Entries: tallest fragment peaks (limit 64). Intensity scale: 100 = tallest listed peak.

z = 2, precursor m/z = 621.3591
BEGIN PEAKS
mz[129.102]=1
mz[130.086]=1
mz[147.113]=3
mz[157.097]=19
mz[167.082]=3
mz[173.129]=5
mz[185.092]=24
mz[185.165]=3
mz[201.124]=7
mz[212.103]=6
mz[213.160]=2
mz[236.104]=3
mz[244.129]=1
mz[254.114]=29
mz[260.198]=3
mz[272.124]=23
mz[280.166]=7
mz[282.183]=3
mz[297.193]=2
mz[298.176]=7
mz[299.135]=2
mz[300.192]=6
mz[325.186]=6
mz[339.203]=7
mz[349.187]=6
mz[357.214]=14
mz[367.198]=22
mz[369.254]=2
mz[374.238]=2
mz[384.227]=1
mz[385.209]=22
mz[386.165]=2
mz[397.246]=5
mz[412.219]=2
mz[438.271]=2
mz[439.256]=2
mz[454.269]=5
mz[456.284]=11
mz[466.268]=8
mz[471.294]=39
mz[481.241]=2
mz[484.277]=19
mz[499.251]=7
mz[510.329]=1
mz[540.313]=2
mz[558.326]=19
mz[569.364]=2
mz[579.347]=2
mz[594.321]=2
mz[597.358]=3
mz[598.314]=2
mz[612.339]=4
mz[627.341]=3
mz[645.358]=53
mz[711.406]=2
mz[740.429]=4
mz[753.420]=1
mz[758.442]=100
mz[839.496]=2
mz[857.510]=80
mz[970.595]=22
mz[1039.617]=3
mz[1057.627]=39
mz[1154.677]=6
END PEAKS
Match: SPSLVISSPNIK - firm, 99%
Precursor error: +0.8 ppm; Explained intensity: 94%; Bonds covered: 11 of 11; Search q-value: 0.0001; Protein: Inositol-3-phosphate synthase (LOC113499177, A0A7E5W4A1); Measured neutral mass: 1240.704 Da; Stretches of unproven order: none
Assignments:
129.102,y(1)-H2O+
130.086,y(1)-NH3+
147.113,y(1)+
157.097,a(2)+
167.082,b(2)-H2O+
173.129,internal-SL-CO
185.092,b(2)+
185.165,internal-LV-CO
201.124,internal-SL
212.103,internal-PN
213.160,internal-LV
244.129,a(3)+
254.114,b(3)-H2O+
260.198,y(2)+
272.124,b(3)+
280.166,internal-PSL-H2O
282.183,internal-SLV-H2O
298.176,internal-PSL
299.135,internal-SPN
300.192,internal-SLV
325.186,internal-PNI
357.214,y(3)-NH3+
367.198,b(4)-H2O+
374.238,y(3)+
385.209,b(4)+
386.165,internal-SSPN
397.246,internal-PSLV
412.219,internal-SPNI
454.269,y(4)-NH3+
456.284,a(5)+
466.268,b(5)-H2O+
471.294,y(4)+
484.277,b(5)+
510.329,internal-PSLVI
540.313,y(5)-H2O+
558.326,y(5)+
569.364,a(6)+
579.347,b(6)-H2O+
597.358,b(6)+
627.341,y(6)-H2O+
645.358,y(6)+
740.429,y(7)-H2O+
753.420,b(8)-H2O+
758.442,y(7)+
839.496,y(8)-H2O+
857.510,y(8)+
970.595,y(9)+
1039.617,y(10)-H2O+
1057.627,y(10)+
1154.677,y(11)+

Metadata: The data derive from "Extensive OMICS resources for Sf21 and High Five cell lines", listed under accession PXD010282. Species listed for the study: Spodoptera frugiperda and Trichoplusia ni. Conditions of this sample: strain: High Five; material: cells; extract: tryptic peptides, high pH reversed-phase prefractionated; method: MaxQuant Andromeda peak list, HCD FTMS. The proteins were cleaved with trypsin. Peaks come from MaxQuant's processed lists, in which most multiply charged fragments are given as 1+.